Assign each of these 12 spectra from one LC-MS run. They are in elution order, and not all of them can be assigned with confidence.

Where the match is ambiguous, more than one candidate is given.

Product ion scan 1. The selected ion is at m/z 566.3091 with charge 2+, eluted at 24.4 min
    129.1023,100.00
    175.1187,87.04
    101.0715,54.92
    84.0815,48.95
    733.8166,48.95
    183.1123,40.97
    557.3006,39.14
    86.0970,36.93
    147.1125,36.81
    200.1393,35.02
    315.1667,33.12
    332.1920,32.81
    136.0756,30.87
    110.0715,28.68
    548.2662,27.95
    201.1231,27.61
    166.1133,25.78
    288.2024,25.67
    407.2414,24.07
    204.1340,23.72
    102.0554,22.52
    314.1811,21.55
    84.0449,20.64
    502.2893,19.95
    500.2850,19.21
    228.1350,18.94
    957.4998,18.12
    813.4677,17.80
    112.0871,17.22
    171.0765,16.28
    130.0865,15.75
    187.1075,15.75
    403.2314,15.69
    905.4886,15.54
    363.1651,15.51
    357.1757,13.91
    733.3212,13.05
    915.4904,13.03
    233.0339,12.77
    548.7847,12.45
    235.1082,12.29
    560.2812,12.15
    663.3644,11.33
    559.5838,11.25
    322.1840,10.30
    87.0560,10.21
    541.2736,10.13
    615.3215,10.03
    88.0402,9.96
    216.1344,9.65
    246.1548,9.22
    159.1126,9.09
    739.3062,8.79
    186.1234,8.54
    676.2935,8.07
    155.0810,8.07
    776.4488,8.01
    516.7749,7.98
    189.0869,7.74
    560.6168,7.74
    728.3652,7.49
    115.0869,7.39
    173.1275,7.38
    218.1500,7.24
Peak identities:
- 175.1187: y1 +R
- 288.2024: y2 +I
- 403.2314: y3 +D
- 915.4904: y9
- 216.1344: b2 +SK
- 315.1667: b7^2
- 314.1811: y6-17^2
- 557.3006: prec-17^2
- 357.1757: int. AAVD
- 84.0449: imm E-18
- 84.0815: imm K-17
- 86.0970: imm L/I
- 88.0402: imm D
- 102.0554: imm E
- 112.0871: imm R-17
Assignment: SKEAAAAVDIR via the M+1 peak
Assignment confidence: low, 50%
Could also be: LSIEGRSNAGK [very low, 5%]; other [low, 45%]
The evidence is split between these peptides.
Observed mass: 1130.604 Da (M+1 peak)

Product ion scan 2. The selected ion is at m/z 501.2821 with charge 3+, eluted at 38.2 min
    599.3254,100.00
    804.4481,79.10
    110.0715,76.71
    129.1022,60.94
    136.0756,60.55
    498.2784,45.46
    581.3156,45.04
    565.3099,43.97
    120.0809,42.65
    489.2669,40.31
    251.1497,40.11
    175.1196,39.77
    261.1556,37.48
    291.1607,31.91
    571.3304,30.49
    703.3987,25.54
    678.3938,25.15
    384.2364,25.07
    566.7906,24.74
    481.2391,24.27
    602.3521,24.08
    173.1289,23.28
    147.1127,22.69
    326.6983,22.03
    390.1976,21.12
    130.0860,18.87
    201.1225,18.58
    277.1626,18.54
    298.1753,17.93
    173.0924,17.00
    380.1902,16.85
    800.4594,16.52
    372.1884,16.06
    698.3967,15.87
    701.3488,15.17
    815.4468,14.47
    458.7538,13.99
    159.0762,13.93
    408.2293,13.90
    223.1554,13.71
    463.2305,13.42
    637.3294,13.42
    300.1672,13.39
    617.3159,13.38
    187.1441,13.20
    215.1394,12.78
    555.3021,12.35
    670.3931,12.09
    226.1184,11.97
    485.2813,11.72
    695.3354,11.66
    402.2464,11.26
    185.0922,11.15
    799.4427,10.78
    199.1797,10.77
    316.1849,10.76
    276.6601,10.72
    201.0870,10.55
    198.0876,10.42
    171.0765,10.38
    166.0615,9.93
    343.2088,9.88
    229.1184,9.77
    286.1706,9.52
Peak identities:
- 147.1127: y1 +K
- 261.1556: y2 +N
- 390.1976: y3 +E
- 489.2669: y4 +V
- 602.3521: y5 +L
- 703.3987: y6 +T
- 804.4481: y7 +T
- 384.2364: b4
- 498.2784: b5 +N
- 599.3254: b6 +T
- 300.1672: b6^2
- 698.3967: b7 +V
- 799.4427: b8 +T
- 129.1022: y1-18
- 130.0860: y1-17
- 372.1884: y3-18
- 581.3156: b6-18
- 291.1607: b6-18^2
- 571.3304: a6
- 298.1753: int. TTL-18
- 316.1849: int. TTL
Assignment: RAGVNTVTTLVENK
Assignment confidence: very high, 99%
Modifications: none | Chemical formula: C63H112N20O22 | Explained intensity: 45% | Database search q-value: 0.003 | Species: Homo sapiens | Observed mass: 1500.824 Da | Specificity: one end was not made by the enzyme

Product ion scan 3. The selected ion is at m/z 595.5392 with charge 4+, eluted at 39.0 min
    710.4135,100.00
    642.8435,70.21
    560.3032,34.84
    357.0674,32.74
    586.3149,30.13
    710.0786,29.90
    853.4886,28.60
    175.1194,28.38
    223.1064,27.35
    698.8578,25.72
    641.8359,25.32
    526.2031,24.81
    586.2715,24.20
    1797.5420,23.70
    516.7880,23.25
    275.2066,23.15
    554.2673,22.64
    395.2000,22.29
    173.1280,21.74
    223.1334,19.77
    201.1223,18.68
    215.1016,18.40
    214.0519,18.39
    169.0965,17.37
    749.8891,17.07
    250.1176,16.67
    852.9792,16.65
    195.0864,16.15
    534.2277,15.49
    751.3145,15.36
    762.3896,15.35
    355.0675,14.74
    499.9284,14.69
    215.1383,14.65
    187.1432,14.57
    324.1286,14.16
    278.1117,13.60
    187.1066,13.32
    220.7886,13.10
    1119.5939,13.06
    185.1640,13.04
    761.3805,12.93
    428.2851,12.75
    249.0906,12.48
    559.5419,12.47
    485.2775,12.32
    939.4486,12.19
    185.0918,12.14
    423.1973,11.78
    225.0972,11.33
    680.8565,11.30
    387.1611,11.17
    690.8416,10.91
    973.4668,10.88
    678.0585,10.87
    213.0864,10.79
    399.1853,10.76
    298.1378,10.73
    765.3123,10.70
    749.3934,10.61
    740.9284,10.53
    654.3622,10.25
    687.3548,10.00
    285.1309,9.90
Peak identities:
- 275.2066: y2 +KK
- 516.7880: y9^2
- 1119.5939: y10 +S
- 560.3032: y10^2
- 641.8359: y11^2 +Y
- 698.8578: y12^2 +N
- 215.1016: b2 +VD
- 298.1378: b3-18
- 399.1853: b4-18
- 187.1066: a2
Assignment: VDTTLSDSYNYSGTENLKDKK via the M+1 peak
Assignment confidence: high, 90%
Modifications: none | Chemical formula: C101H160N26O40 | Explained intensity: 16% | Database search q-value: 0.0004 | Species: Homo sapiens | Observed mass: 2378.128 Da (M+1 peak)

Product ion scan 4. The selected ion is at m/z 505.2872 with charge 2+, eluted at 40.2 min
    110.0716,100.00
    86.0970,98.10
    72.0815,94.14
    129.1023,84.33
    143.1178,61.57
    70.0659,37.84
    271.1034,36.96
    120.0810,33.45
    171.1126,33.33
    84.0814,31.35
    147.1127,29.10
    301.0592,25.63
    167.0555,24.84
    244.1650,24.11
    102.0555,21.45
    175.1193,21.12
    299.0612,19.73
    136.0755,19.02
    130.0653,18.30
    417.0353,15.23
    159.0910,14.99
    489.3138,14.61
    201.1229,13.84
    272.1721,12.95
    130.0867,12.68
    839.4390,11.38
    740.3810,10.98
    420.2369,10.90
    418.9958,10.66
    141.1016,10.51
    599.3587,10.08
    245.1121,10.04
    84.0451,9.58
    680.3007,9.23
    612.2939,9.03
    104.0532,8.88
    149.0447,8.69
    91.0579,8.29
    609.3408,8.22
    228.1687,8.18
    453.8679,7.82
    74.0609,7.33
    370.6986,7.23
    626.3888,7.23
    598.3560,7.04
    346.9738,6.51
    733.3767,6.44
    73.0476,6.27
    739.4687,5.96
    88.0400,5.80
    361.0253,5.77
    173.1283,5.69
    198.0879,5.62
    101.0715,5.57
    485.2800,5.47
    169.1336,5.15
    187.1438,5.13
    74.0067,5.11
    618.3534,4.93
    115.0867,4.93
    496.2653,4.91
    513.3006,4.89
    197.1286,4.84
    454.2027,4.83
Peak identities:
- 271.1034: y2 +HD
- 612.2939: y5 +DII
- 740.3810: y6 +K
- 370.6986: y6^2
- 420.2369: y7^2 +V
- 171.1126: b2 +GI
- 513.3006: b5 +VKD
- 626.3888: b6 +I
- 739.4687: b7 +I
- 143.1178: a2
- 228.1687: int. VK
- 72.0815: imm V
- 84.0814: imm K-17
- 86.0970: imm L/I
- 88.0400: imm D
- 110.0716: imm H
Assignment: GIVKDIIHD
Assignment confidence: moderate, 70%
Could also be: other [very low, 30%]
Observed mass: 1008.560 Da

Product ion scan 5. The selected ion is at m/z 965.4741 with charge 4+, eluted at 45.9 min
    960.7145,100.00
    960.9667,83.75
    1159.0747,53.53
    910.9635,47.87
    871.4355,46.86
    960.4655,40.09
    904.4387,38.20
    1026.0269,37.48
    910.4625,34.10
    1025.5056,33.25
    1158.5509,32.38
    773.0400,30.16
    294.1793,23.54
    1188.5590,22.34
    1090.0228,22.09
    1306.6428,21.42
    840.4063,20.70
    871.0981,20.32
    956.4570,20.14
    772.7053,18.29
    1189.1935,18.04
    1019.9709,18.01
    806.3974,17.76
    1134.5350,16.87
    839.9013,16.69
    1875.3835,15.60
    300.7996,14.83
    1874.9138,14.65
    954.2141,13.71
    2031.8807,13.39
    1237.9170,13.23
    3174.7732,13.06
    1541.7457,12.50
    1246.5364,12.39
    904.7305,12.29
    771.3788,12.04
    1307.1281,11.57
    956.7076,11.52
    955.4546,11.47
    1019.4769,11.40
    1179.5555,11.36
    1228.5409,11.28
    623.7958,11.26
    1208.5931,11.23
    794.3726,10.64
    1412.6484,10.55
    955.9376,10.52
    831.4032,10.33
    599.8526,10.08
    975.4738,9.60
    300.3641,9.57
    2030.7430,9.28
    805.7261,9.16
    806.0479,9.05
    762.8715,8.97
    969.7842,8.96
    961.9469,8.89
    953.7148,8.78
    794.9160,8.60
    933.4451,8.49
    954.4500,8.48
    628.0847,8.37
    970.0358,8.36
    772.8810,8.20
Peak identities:
- 294.1793: y2 +FK
- 910.4625: y17^2
- 1025.5056: y19^2 +TE
- 1090.0228: y20^2 +E
- 1158.5509: y21^2 +H
- 772.7053: y21^3
- 805.7261: y22^3 +V
- 871.0981: y24^3 +PV
- 1246.5364: b11
- 1541.7457: b14 +PVV
- 771.3788: b14^2
- 839.9013: b15^2 +H
- 904.4387: b16^2 +E
- 1019.4769: b18^2 +TE
- 1188.5590: b33^3
- 1228.5409: b11-18
- 762.8715: b14-17^2
- 831.4032: b15-17^2
- 960.4655: prec-18^4
- 960.7145: prec-17^4
- 773.0400: y21^3 iso1
- 840.4063: b15^2 iso1
- 871.4355: y24^3 iso1
- 910.9635: y17^2 iso1
- 960.9667: prec-17^4 iso1
- 1019.9709: b18^2 iso1
Assignment: QDSNRSEKEATPVVHETEPESGSQPRPAVLSGYFK via the M+2 peak
Assignment confidence: low, 60%
Could also be: other [low, 40%]
Observed mass: 3857.867 Da (M+2 peak)

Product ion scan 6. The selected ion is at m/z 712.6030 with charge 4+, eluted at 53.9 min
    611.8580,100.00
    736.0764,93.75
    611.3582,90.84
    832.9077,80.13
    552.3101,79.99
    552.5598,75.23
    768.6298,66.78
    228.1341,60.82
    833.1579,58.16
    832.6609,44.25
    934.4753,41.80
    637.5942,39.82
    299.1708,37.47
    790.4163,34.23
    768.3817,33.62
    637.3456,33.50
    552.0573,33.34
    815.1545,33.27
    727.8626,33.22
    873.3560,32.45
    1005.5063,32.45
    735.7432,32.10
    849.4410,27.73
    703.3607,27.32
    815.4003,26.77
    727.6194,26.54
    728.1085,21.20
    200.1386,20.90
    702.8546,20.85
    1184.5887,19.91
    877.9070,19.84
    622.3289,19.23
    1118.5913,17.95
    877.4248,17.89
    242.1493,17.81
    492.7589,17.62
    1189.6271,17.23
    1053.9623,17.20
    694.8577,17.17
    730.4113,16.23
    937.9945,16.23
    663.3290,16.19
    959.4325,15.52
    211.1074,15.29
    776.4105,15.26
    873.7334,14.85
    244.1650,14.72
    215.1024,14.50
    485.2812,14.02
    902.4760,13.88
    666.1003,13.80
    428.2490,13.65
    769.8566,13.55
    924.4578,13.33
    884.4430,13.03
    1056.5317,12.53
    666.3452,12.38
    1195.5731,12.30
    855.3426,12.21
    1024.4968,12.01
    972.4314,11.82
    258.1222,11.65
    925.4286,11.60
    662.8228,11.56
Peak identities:
- 244.1650: y2 +PK
- 622.3289: y6
- 790.4163: y8 +PA
- 934.4753: y10 +GS
- 1005.5063: y11 +A
- 1118.5913: y12 +L
- 1189.6271: y13 +A
- 902.4760: y20^2
- 937.9945: y21^2 +A
- 215.1024: b2 +VD
- 873.3560: b10
- 972.4314: b11 +V
- 855.3426: b10-18
Assignment: VDEGAGDSAAVASGGAQTLALAGSPAPSGHPK via the M+1 peak
Assignment confidence: high, 90%
Modifications: none | Chemical formula: C119H192N36O45 | Explained intensity: 15% | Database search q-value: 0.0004 | Species: Homo sapiens | Observed mass: 2846.383 Da (M+1 peak)

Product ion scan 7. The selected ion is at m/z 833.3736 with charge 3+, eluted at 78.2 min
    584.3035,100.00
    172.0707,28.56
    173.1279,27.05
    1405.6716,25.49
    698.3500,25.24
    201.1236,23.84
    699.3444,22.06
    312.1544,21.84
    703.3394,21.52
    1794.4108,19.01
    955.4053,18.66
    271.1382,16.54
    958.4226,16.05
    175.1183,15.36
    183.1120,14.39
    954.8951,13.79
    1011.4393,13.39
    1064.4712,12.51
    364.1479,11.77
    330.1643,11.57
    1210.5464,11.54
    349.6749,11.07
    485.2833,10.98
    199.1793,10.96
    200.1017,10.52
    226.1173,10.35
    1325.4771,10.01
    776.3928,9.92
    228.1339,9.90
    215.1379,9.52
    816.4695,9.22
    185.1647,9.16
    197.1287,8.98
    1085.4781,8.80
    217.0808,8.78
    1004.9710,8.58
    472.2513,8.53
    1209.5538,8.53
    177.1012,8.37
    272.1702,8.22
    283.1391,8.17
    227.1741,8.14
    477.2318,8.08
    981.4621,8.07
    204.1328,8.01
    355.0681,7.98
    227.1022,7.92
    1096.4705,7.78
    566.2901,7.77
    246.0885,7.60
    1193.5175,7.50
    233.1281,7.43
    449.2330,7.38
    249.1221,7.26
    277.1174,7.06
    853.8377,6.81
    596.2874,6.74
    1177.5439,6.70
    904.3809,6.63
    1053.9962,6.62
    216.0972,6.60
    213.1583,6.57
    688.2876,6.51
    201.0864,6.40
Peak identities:
- 204.1328: y2 +GK
- 584.3035: y6
- 699.3444: y7 +D
- 1064.4712: y10 +SFM
- 1177.5439: y11 +L
- 853.8377: y16^2
- 904.3809: y17^2 +T
- 954.8951: y18^2 +T
- 1011.4393: y19^2 +L
- 201.1236: b2 +LS
- 330.1643: b3 +E
- 477.2318: b4 +F
- 1085.4781: b10
- 566.2901: y6-18
- 183.1120: b2-18
- 312.1544: b3-18
- 173.1279: a2
- 364.1479: int. SEF
- 955.4053: y18^2 iso1
Assignment: LSEFLTTSCCT[Dehydrated]H[Oxidation]LSFMDPGPEGK
Assignment confidence: very low, 10%
Could also be: LSEFLTTSCCTHLSFM[Oxidation]D[Dehydrated]PGPEGK [very low, 5%]; LSEFLTTS[Dehydrated]CCTHLSFM[Oxidation]DPGPEGK [very low, 5%]; LSEFLTTSCCTHLS[Dehydrated]FM[Oxidation]DPGPEGK [very low, 5%]; other [moderate, 75%]
The peaks do not settle the modification site.
Observed mass: 2497.099 Da

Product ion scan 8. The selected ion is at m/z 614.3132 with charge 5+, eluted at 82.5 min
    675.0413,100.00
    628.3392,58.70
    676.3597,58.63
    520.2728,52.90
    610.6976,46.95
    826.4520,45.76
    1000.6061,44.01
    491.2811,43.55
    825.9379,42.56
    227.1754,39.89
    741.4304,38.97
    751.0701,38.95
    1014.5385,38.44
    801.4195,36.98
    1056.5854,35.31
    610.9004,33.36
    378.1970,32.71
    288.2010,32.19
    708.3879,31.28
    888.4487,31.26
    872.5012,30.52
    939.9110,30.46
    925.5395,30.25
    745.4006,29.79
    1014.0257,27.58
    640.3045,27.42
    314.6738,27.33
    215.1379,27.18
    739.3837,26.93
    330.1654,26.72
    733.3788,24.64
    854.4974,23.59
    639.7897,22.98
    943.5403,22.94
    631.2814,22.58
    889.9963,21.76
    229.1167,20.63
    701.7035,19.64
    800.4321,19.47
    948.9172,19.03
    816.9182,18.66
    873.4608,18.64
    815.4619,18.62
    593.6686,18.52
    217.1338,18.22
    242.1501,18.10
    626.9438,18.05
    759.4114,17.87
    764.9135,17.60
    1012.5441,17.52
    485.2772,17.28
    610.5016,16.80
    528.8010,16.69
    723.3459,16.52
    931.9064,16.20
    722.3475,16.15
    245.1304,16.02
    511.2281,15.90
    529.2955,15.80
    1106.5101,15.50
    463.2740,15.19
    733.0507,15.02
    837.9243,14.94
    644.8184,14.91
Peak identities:
- 378.1970: y4
- 491.2811: y5 +L
- 628.3392: y6 +H
- 314.6738: y6^2
- 741.4304: y7 +I
- 854.4974: y8 +L
- 925.5395: y9 +A
- 463.2740: y9^2
- 1056.5854: y10 +M
- 528.8010: y10^2
- 511.2281: b13^3
- 948.9172: b16^2 +YTT
- 1106.5101: b19^2 +IMA
- 759.4114: y14-17^2
- 939.9110: b16-18^2
- 610.5016: prec-17^5
- 610.6976: prec-17^5 iso1
- 610.9004: prec-17^5 iso2
Assignment: KCNEVKDDDLFHSYTTIMALIHLGSSK via the M+2 peak
Assignment confidence: high, 90%
Modifications: none | Chemical formula: C134H213N35O43S2 | Explained intensity: 29% | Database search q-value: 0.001 | Species: Homo sapiens | Observed mass: 3066.530 Da (M+2 peak)

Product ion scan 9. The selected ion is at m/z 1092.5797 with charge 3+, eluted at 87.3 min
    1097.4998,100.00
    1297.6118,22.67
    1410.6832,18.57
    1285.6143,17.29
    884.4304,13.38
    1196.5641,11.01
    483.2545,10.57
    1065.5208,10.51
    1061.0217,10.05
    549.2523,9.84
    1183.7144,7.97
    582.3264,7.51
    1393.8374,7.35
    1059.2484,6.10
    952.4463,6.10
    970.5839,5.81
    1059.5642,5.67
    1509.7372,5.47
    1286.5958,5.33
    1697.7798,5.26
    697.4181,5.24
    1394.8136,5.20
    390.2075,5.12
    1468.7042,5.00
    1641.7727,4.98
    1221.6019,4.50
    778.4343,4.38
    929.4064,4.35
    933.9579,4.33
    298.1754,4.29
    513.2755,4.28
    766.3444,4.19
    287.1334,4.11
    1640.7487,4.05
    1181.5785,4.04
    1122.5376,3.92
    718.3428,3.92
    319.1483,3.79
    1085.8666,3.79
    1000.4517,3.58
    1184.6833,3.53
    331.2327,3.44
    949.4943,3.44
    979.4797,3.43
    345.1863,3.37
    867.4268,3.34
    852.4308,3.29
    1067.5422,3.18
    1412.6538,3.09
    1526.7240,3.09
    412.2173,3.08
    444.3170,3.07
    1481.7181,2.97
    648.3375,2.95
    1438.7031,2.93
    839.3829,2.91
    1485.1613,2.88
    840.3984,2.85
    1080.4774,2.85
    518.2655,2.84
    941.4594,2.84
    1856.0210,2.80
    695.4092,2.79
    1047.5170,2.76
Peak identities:
- 331.2327: y3 +LAK
- 444.3170: y4 +L
- 970.5839: y9
- 1183.7144: y11 +NV
- 1393.8374: y13 +PI
- 697.4181: y13^2
- 345.1863: b3 +STR
- 513.2755: b5 +PA
- 867.4268: b8 +PQE
- 1067.5422: b10 +SL
- 1181.5785: b11 +N
- 1438.7031: b14 +GSL
- 1640.7487: b16 +SD
- 1697.7798: b17 +G
- 941.4594: b19^2 +PS
- 1221.6019: b12-17
- 840.3984: b17-18^2
Assignment: STRPAPQESLNGSLSDGPSPINVENVALLLAK via the M+1 peak
Assignment confidence: high, 90%
Modifications: none | Chemical formula: C141H236N40O49 | Explained intensity: 16% | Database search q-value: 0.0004 | Species: Homo sapiens | Observed mass: 3274.717 Da (M+1 peak)

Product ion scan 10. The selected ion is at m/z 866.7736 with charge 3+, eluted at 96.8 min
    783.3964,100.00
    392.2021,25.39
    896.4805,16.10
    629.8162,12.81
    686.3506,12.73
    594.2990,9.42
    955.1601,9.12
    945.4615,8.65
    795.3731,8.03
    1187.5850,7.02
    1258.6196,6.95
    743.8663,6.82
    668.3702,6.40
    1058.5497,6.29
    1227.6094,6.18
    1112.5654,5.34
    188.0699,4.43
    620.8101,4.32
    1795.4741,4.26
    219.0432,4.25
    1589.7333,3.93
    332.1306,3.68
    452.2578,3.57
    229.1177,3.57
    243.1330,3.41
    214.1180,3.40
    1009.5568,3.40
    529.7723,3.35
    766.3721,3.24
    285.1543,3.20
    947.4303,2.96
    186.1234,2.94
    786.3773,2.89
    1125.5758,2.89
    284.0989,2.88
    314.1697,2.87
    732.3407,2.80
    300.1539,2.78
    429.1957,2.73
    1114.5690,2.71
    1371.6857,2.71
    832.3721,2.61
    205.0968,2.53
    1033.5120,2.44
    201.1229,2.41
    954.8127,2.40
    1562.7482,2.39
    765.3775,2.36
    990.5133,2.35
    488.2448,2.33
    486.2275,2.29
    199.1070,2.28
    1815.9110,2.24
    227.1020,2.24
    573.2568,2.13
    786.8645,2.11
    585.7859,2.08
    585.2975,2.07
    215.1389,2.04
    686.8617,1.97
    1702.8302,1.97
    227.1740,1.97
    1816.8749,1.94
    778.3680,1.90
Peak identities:
- 488.2448: y4
- 686.3506: y6 +PT
- 783.3964: y7 +P
- 392.2021: y7^2
- 896.4805: y8 +L
- 1009.5568: y9 +I
- 1112.5654: y10 +C
- 1227.6094: y11 +D
- 486.2275: b5
- 573.2568: b6 +S
- 832.3721: b9 +GTT
- 945.4615: b10 +L
- 1058.5497: b11 +L
- 529.7723: b11^2
- 1187.5850: b12 +E
- 594.2990: b12^2
- 1258.6196: b13 +A
- 629.8162: b13^2
- 1371.6857: b14 +L
- 743.8663: b15^2 +D
- 1589.7333: b16 +C
- 795.3731: b16^2
- 1702.8302: b17 +I
- 1815.9110: b18 +L
- 765.3775: y7-18
- 766.3721: y7-17
- 227.1020: b2-17
- 585.2975: b12-18^2
- 585.7859: b12-17^2
- 620.8101: b13-18^2
- 786.3773: b16-18^2
- 786.8645: b16-17^2
- 1125.5758: b22-17^2
- 199.1070: int. PT
- 201.1229: int. LD-28
- 215.1389: int. TL
- 219.0432: int. DC
- 227.1740: int. LL
- 229.1177: int. LD
- 243.1330: int. LE
- 300.1539: int. ALD
- 314.1697: int. LEA
- 429.1957: int. EALD
- 452.2578: int. PPTR
Assignment: KDGNASGTTLLEALDCILPPTRPTD
Assignment confidence: very high, 99%
Modifications: none | Chemical formula: C110H184N30O40S | Explained intensity: 83% | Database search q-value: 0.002 | Observed mass: 2597.299 Da | Specificity: one end was not made by the enzyme

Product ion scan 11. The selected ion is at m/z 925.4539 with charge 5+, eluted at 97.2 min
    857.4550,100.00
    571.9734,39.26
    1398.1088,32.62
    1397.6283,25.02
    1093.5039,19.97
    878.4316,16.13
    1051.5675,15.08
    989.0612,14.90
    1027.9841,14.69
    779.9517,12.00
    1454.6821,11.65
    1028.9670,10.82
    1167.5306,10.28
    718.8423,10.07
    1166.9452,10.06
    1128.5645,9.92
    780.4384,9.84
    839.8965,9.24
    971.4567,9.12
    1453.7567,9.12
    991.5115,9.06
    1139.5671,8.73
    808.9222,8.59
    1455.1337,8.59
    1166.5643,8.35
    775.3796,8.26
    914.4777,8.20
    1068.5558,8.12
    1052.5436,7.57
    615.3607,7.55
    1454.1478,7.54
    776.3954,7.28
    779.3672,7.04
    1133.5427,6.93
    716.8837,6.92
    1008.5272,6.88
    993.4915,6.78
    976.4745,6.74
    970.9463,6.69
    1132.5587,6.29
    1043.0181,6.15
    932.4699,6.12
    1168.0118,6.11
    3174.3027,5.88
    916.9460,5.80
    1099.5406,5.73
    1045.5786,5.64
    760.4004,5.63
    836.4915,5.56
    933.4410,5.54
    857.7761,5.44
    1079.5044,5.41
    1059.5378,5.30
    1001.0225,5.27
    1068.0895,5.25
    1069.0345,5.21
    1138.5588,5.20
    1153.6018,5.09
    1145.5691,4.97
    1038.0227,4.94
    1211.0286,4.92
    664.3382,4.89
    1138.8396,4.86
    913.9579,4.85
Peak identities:
- 615.3607: y5
- 1051.5675: y9
- 716.8837: y13^2
- 760.4004: y14^2 +S
- 808.9222: y15^2 +P
- 857.4550: y16^2 +P
- 571.9734: y16^3
- 718.8423: b11^2
- 775.3796: b12^2 +I
- 839.8965: b13^2 +E
- 970.9463: b15^2 +FD
- 1027.9841: b16^2 +N
- 1093.5039: b17^2 +M
- 1397.6283: b23^2
- 1454.1478: b24^2 +I
- 971.4567: b15^2 iso1
Assignment: FERFDREDDLIIEFDNMFSSATDIPPSPGNIPTTHPLMVR via the M+3 peak
Assignment confidence: high, 90%
Modifications: none | Chemical formula: C205H311N53O65S2 | Explained intensity: 44% | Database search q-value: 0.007 | Species: Homo sapiens | Observed mass: 4622.233 Da (M+3 peak)

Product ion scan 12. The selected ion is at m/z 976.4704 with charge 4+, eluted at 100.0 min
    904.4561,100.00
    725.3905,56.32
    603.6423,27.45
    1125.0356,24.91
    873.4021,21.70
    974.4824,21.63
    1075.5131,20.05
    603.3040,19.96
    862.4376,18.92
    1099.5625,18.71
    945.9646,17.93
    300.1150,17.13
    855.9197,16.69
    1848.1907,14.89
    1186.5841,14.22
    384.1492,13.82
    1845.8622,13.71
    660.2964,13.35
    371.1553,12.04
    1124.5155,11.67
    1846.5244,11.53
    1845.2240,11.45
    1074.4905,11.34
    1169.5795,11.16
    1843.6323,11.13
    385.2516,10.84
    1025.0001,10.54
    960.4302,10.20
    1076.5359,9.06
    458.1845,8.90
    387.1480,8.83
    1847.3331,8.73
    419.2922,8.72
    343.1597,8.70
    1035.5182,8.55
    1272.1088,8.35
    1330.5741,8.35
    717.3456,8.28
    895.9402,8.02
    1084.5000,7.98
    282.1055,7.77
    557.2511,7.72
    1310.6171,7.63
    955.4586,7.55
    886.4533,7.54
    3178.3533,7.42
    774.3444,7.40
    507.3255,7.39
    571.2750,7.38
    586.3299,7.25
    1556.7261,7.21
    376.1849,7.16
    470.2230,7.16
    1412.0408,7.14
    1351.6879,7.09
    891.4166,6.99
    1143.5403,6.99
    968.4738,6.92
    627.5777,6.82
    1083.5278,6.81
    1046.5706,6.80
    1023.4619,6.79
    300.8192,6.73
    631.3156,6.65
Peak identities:
- 385.2516: y3 +PLR
- 725.3905: y7
- 862.4376: y8 +H
- 1046.5706: y10 +AL
- 1351.6879: y13 +FSA
- 855.9197: y16^2 +PDF
- 904.4561: y17^2 +P
- 603.3040: y17^3
- 1023.4619: y19^2 +GT[Phospho]
- 1124.5155: y21^2 +TT
- 1310.6171: y25^2
- 968.4738: y28^3 +VSP
- 886.4533: b8
- 1099.5625: b10 +NV
- 1186.5841: b11 +S
- 895.9402: y17-17^2
- 945.9646: y18-98^2
- 974.4824: y19-98^2
- 1025.0001: y20-98^2
- 1075.5131: y21-98^2
- 1556.7261: y30-18^2
- 1169.5795: b11-17
- 282.1055: int. PSD-18
- 300.1150: int. PSD
- 371.1553: int. PSDA
- 384.1492: int. PNGD
- 387.1480: int. SPSD
- 470.2230: int. PSDAV
- 660.2964: int. PNGDYL
- 603.6423: y17^3 iso1
Assignment: LLPNGDYLNVSPSDAVTTGT[Phospho]PPDFFSAALHPGGEPLR
Assignment confidence: high, 90%
Modifications: phosphorylation on T20 | Chemical formula: C172H261N44O58P | Explained intensity: 61% | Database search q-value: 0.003 | Species: Homo sapiens | Observed mass: 3901.852 Da

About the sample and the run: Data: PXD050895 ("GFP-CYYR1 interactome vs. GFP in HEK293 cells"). Organism: Homo sapiens. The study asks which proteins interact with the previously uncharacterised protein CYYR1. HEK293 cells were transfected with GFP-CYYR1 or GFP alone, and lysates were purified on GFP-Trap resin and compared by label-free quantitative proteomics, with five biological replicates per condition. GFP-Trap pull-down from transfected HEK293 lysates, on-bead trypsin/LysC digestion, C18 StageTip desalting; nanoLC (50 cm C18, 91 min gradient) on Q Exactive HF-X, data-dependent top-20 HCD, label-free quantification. Recorded for this sample: strain: HEK293; material: cell lysate; extract: GFP-Trap affinity pull-down. Digestion of the proteins employed trypsin. MS2 spectra: HCD, acquired on Q Exactive HF-X.